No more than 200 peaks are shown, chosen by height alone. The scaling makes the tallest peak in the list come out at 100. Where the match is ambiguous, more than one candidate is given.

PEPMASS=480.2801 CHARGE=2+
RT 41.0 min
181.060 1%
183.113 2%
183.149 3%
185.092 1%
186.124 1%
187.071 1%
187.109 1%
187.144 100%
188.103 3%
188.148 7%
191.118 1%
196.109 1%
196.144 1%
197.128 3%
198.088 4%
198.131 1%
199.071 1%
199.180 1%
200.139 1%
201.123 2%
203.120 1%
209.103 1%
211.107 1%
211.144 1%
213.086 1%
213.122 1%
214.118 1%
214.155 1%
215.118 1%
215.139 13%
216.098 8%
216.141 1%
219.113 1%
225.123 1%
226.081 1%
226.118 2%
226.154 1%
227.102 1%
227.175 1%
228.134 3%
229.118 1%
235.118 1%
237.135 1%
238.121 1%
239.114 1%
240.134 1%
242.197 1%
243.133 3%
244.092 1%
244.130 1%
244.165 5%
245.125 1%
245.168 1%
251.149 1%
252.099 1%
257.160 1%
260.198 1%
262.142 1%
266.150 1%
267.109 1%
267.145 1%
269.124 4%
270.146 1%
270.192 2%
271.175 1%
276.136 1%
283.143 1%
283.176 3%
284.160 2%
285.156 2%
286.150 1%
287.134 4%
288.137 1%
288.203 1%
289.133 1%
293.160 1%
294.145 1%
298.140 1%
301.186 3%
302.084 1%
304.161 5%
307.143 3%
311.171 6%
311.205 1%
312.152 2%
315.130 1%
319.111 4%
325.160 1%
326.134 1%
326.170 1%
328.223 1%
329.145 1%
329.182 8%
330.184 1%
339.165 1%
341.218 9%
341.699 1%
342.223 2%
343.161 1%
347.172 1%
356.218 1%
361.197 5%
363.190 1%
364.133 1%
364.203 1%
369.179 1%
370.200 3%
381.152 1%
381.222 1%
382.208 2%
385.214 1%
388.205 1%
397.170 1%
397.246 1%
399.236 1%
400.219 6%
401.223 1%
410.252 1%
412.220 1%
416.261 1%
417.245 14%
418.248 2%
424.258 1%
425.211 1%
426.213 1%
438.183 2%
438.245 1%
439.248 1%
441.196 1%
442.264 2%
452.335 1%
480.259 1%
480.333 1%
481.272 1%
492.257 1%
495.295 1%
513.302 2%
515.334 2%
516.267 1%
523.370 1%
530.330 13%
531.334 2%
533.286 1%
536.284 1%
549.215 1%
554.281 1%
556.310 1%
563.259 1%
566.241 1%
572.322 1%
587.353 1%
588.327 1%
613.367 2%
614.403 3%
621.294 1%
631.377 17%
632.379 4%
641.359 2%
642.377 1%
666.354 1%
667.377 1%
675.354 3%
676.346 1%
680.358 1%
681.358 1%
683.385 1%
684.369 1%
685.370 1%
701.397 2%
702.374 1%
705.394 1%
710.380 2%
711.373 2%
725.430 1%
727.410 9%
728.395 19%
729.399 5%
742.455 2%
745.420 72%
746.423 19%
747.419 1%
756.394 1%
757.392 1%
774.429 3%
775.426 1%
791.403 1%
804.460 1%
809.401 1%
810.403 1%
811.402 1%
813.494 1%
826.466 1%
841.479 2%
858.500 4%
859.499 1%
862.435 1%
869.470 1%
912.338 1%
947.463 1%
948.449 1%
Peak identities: a2 187.144; internal NT-CO 188.103; a2+i 188.148; b2-H2O 197.128; internal NT-H2O 198.088; b2-H2O+i 198.131; internal LL-CO 199.180; internal LN-CO 200.139; b2 215.139; internal NT 216.098; b2+i 216.141; internal LE-H2O 225.123; internal LL 227.175; internal LN 228.134; internal LE 243.133; y2-H2O 286.150; y2-NH3 287.134; y2-NH3+i 288.137; a3 301.186; y2 304.161; b3-H2O 311.171; b3-NH3 312.152; internal TLL 328.223; b3 329.182; b3+i 330.184; internal LLE 356.218; y3-H2O 399.236; y3-NH3 400.219; y3-NH3+i 401.223; b4-H2O 412.220; y3 417.245; y3+i 418.248; internal LNTL 442.264; y4-NH3 513.302; y4 530.330; y4+i 531.334; y5-H2O 613.367; y5 631.377; y5+i 632.379; y6-H2O 727.410; y6-NH3 728.395; y6-NH3+i 729.399; y6 745.420; y6+i 746.423; y7-NH3 841.479; y7 858.500; y7+i 859.499
First choice: TLNTLLER
Chance of being right: 99%
Modified residues: none; Intensity explained: 71%; Protein: Dynein heavy chain (LMXM_36_0950, E9ASL5); Residues: 3822-3829; Protein's organism: Leishmania mexicana; Observed mass: 958.546 Da

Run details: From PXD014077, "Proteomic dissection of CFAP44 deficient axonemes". In terms of species, the sample is from Leishmania mexicana MHOM/GT/2001/U1103. The sample: strain: MHOM/GT/2001/U1103 Cas9 T7; material: flagellar skeletons (axonemes) of promastigotes; genotype: parental (Cas9 T7); extract: detergent- and salt-insoluble flagellar skeleton fraction. Proteolysis was carried out with trypsin. Note that the data were acquired on Q Exactive with HCD fragmentation.